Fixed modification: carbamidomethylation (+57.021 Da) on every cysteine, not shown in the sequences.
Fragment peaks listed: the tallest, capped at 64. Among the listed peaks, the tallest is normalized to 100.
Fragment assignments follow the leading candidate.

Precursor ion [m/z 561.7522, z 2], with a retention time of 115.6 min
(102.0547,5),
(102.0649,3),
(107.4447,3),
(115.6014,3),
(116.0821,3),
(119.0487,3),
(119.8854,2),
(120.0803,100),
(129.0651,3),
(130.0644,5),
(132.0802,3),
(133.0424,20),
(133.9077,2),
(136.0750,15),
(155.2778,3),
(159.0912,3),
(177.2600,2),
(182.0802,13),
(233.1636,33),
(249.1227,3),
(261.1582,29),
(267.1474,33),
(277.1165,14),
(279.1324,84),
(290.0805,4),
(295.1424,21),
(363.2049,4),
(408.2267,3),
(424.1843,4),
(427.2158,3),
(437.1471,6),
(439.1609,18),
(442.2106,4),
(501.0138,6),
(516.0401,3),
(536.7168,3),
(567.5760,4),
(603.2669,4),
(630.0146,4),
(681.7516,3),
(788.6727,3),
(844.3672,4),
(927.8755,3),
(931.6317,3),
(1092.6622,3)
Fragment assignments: immonium F 120.0803 | y2 279.1324 | a2 233.1636 | internal FF-28 267.1474 | b2 261.1582 | internal FF 295.1424 | immonium C(cam) 133.0424 | y3 439.1609 | immonium Y 136.0750 | internal FE 277.1165 | y1 182.0802 | internal FEC 437.1471 | immonium E 102.0547 | internal EC 290.0805 | internal FFE 424.1843 | internal FFF 442.2106 | b6 844.3672 | b3 408.2267 | internal FE-28 249.1227
Peptide: IFFFECPY 95%
Chemical formula: C57H71N9O13S | Theoretical neutral mass: 1121.4892 Da | Error: +0.6 ppm | Bond coverage: 5 of 7 | Protein match: Chitin-binding type-2 domain-containing protein (Bm14333, A0A4E9EXR6) | Position in protein: 547-554 | Neutral mass: 1121.490 Da | Specificity: one end was not made by the enzyme | Order not shown by the fragments: I1-F2, F4-E5

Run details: Sample origin: Brugia malayi. Experimental condition: material: whole worms; time: adult female; treatment: PNGase F deglycosylation in 18O water; extract: total tryptic peptides (no enrichment). The digest was prepared with trypsin. Recorded with HCD fragmentation (instrument: Q Exactive).